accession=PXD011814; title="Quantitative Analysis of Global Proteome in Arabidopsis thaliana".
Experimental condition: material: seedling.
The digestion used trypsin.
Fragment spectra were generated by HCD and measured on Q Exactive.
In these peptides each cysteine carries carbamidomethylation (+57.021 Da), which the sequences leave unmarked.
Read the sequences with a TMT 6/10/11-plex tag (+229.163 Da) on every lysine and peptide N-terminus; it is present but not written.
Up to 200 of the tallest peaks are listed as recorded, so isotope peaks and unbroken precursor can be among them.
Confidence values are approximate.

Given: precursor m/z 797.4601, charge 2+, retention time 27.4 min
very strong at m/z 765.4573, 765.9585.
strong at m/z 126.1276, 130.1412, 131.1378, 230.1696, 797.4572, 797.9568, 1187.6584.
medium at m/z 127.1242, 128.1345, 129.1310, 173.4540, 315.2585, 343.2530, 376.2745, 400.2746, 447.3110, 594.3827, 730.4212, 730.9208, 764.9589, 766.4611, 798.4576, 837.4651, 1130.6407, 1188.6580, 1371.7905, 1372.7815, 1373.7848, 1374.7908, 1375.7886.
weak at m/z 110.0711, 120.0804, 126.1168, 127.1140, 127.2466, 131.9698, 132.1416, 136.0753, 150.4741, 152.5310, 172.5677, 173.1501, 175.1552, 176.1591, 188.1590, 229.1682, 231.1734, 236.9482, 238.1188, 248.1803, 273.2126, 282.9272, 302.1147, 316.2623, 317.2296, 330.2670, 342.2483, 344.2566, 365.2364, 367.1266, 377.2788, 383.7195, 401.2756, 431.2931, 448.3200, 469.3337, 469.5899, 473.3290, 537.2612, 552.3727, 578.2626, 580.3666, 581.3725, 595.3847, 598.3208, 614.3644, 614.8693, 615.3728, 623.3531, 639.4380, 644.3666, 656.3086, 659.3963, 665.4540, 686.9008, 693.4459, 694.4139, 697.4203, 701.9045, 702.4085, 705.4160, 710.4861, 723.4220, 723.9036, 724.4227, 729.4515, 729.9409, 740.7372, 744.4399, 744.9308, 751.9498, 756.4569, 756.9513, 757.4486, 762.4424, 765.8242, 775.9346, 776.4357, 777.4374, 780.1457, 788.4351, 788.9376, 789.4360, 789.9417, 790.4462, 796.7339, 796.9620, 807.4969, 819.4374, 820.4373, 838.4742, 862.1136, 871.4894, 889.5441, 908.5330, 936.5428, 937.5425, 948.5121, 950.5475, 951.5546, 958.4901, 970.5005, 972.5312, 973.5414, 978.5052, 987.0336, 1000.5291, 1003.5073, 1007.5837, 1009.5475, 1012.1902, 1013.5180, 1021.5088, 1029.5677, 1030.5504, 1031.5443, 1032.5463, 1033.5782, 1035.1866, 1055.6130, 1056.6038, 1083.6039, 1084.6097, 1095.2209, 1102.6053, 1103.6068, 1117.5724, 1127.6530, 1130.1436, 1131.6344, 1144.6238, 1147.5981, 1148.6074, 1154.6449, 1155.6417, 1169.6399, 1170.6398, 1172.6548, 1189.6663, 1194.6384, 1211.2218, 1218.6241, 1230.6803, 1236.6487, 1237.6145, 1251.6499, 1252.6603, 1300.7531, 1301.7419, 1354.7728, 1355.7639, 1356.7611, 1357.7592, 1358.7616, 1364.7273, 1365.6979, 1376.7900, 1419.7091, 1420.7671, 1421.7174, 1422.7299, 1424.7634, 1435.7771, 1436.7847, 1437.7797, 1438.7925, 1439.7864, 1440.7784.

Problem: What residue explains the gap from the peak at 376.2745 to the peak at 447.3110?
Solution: The two peaks differ by 71.0365; this matches alanine (A), residue mass 71.0371.

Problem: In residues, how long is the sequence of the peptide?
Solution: Residues: 10.

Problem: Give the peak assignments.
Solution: 376.27 [y1 +K]; 447.31 [y2 +A]; 594.38 [y3 +F]; 723.42 [y4 +E]; 837.47 [y5 +N]; 950.55 [y6 +L]; 1194.64 [y8 +PM(ox)]; 1251.65 [y9 +G]; 343.25 [b1 +I]; 400.27 [b2 +G]; 644.37 [b4 +PM(ox)]; 871.49 [b6 +LN]; 1000.53 [b7 +E]; 1147.60 [b8 +F]; 1218.62 [b9 +A]; 705.42 [y4-H2O]; 820.44 [y5-NH3]; 1033.58 [y7-CH4SO]; 1130.64 [y8-CH4SO]; 1187.66 [y9-CH4SO]; 580.37 [b4-CH4SO]; 693.45 [b5-CH4SO]; 1083.60 [b8-CH4SO]; 1154.64 [b9-CH4SO]; 315.26 [a1]; 469.33 [a3]; 972.53 [a7]; 765.46 [p-CH4SO²⁺]; 788.94 [p-NH3²⁺]; 797.46 [p²⁺]; 302.11 [int. GPM(ox)]; 120.08 [imm. F]; 230.17 [intact tag]; 126.12 [reporter ion]; 126.13 [reporter ion]; 127.12 [reporter ion]; 128.13 [reporter ion]; 129.13 [reporter ion]; 130.14 [reporter ion]; 131.14 [reporter ion]; 132.14 [reporter ion 13C]; 231.17 [intact tag 13C]; 316.26 [a1 13C]; 344.26 [b1 13C]; 377.28 [y1 13C]; 401.28 [b2 13C]; 581.37 [b4-CH4SO 13C]; 595.38 [y3 13C]; 724.42 [y4 13C]; 765.96 [p-CH4SO²⁺ 13C]; 766.46 [p-CH4SO²⁺ 13C2]; 789.44 [p-NH3²⁺ 13C]; 797.96 [p²⁺ 13C]; 798.46 [p²⁺ 13C2]; 838.47 [y5 13C]; 951.55 [y6 13C]; 1084.61 [b8-CH4SO 13C]; 1131.63 [y8-CH4SO 13C]; 1148.61 [b8 13C]; 1155.64 [b9-CH4SO 13C]; 1188.66 [y9-CH4SO 13C]; 1189.67 [y9-CH4SO 13C2]; 1252.66 [y9 13C]

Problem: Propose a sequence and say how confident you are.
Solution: IGPM(ox)LNEFAK (0.99)

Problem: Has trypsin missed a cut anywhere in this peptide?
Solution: The peptide contains none.

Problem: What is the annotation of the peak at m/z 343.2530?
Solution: The peak at m/z 343.2530 belongs to b1, i.e. the first residue (I), charge 1+.